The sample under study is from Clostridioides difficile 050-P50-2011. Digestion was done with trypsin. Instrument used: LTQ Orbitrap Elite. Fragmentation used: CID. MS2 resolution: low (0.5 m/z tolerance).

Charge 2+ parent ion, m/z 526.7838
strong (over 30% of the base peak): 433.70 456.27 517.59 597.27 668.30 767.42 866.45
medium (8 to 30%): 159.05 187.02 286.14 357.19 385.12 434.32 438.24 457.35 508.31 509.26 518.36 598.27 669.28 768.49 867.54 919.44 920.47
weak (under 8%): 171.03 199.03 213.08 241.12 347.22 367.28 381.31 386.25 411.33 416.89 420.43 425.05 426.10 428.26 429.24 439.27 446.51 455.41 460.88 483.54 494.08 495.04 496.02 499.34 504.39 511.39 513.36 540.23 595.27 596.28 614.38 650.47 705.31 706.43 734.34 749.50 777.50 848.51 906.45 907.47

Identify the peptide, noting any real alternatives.
  SVVVAGTYEK (confidence 99%)

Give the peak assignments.
y(4): 540.23
y(5): 597.27
y(6): 668.30
y(7): 767.42
y(8): 866.45
y(8)++: 433.70
b(2): 187.02
b(3): 286.14
b(4): 385.12
b(5): 456.27
b(6): 513.36
b(7): 614.38
b(8): 777.50
b(9): 906.45
y(8)-H2O: 848.51
b(4)-H2O: 367.28
b(5)-H2O: 438.24
b(7)-H2O: 596.28
a(2): 159.05
a(4): 357.19
a(5): 428.26
parent-H2O++: 517.59
b(4) isotope: 386.25
b(5) isotope: 457.35
y(5) isotope: 598.27
y(6) isotope: 669.28
y(7) isotope: 768.49
y(8) isotope: 867.54
b(9) isotope: 907.47

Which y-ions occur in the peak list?
y4, y5, y6, y7 and y8.